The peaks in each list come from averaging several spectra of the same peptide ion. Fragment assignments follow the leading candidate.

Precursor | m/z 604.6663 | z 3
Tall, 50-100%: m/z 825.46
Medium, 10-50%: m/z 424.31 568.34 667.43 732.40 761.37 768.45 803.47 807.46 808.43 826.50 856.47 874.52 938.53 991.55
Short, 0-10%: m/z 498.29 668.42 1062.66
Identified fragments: 424.31 (y4), 667.43 (y7), 768.45 (y8), 825.46 (y9), 938.53 (y10), 732.40 (b6), 803.47 (b7), 874.52 (b8), 807.46 (y9-H2O), 991.55 (y11-H2O), 1062.66 (y12-H2O), 856.47 (b8-H2O or y17++), 668.42 (y7 isotope), 808.43 (y9-H2O isotope), 826.50 (y9 isotope)
Best hit: TFQEILAALGTGDAL[Label:13C(6)]ASK
Conf.: 0.90
Runners-up: nothing close
Mods: a heavy SILAC label on L15; Calculated monoisotopic mass: 1810.9772 Da; Bonds covered: 7 of 17; Source protein: Chaperedoxin (cnoX, P77395); Protein positions: 257-274; Order not fixed by the main ion series: T1-L6, G12-A14, L15-K18

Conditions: Taxon: Escherichia coli. Ions fragmented via HCD. MS2 resolution: low (0.5 m/z tolerance).